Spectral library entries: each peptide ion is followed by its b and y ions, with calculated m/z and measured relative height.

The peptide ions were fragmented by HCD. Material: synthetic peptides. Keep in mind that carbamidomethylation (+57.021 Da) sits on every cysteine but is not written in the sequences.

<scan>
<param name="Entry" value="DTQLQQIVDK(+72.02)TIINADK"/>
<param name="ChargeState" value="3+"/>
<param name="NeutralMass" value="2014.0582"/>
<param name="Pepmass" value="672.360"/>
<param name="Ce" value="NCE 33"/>
<mz_array>147.11 217.08 262.14 333.18 345.14 447.22 458.22 487.78 545.29 560.30 586.28 594.83 673.39 714.34 774.44 827.43 926.49 974.55 1089.58 1188.65 1301.73</mz_array>
<intensity_array>25 20 27 34 56 86 44 8 3 100 17 4 95 39 85 24 7 26 66 34 4</intensity_array>
<ann>"y1" "b2" "y2" "y3" "b3" "y4" "b4" "y8++" "y9++" "y5" "b5" "y10++" "y6" "b6" "y7" "b7" "b8" "y8" "y9" "y10" "y11"</ann>
</scan>

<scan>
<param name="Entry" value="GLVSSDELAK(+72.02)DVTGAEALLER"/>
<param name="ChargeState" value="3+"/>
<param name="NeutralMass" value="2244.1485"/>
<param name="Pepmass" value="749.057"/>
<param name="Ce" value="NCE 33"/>
<mz_array>171.11 175.12 270.18 304.16 357.21 417.25 444.25 530.33 559.27 587.31 601.37 688.31 730.41 758.38 801.45 858.47 872.44 959.52 1058.58 1072.55 1173.61 1187.58 1286.65 1373.73 1444.76</mz_array>
<intensity_array>26 17 14 13 7 18 1 18 2 3 33 5 29 1 19 84 7 100 15 4 26 10 1 8 8</intensity_array>
<ann>"b2" "y1" "b3" "y2" "b4" "y3" "b5" "y4" "b6" "y11++" "y5" "b7" "y6" "b15++" "y7" "y8" "b9" "y9" "y10" "b10" "y11" "b11" "b12" "y12" "y13"</ann>
</scan>

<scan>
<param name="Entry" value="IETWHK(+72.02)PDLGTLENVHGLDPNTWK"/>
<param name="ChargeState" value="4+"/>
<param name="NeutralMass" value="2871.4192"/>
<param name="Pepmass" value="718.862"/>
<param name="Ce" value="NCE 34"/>
<mz_array>147.11 243.13 333.19 344.18 434.24 530.26 534.27 625.31 645.34 667.32 667.33 705.34 732.38 760.36 761.89 840.92 867.44 920.45 930.47 954.98 964.49 1003.50 1067.53 1079.52 1280.64 1363.66 1409.68</mz_array>
<intensity_array>32 50 17 6 9 4 18 28 100 7 7 7 31 9 7 13 14 5 39 6 10 22 40 19 9 5 6</intensity_array>
<ann>"y1" "b2" "y2" "b3" "y3" "b4" "y9++" "b10++" "y5" "b5" "b17+++" "y12++" "b12++" "y6" "y13++" "y15++" "b6" "y23+++" "y8" "y17++" "b7" "y18++" "y9" "b8" "y11" "b23++" "y12"</ann>
</scan>

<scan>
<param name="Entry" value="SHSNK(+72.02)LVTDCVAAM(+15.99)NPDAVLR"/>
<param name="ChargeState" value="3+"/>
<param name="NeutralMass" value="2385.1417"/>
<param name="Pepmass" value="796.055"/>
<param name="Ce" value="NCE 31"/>
<mz_array>175.12 225.10 287.17 288.20 335.70 370.19 387.27 419.72 426.17 458.31 626.29 657.31 666.82 670.39 692.83 784.43 838.44 931.47 939.49 1002.50 1054.52 1073.54 1172.61 1214.55 1447.67</mz_array>
<intensity_array>100 30 4 23 20 36 9 19 2 30 34 6 3 78 32 35 19 21 24 22 22 67 17 9 4</intensity_array>
<ann>"y1" "b2" "y5++" "y2" "y6++" "b6++" "y3" "b7++" "b4" "y4" "b5" "b11++" "y12++" "y6" "b12++" "y7" "b7" "y8" "b8" "y9" "b9" "y10" "y11" "b10" "y13"</ann>
</scan>

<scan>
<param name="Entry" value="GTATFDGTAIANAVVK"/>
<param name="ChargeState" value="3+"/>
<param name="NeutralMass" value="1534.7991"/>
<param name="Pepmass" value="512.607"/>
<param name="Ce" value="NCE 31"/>
<mz_array>147.11 159.08 173.13 246.18 265.67 301.19 331.16 345.25 357.73 393.25 416.29 472.28 478.23 530.33 593.26 601.37 603.33 653.85 689.37 714.45 751.33 785.49 822.36 886.54 943.56 1058.58 1205.65</mz_array>
<intensity_array>35 30 15 33 4 6 7 13 10 4 5 6 2 28 3 100 3 3 9 46 1 25 2 2 5 12 2</intensity_array>
<ann>"y1" "b2" "y3++" "y2" "y5++" "y6++" "b4" "y3" "y7++" "y8++" "y4" "y10++" "b5" "y5" "b6" "y6" "y12++" "y13++" "y14++" "y7" "b8" "y8" "b9" "y9" "y10" "y11" "y12"</ann>
</scan>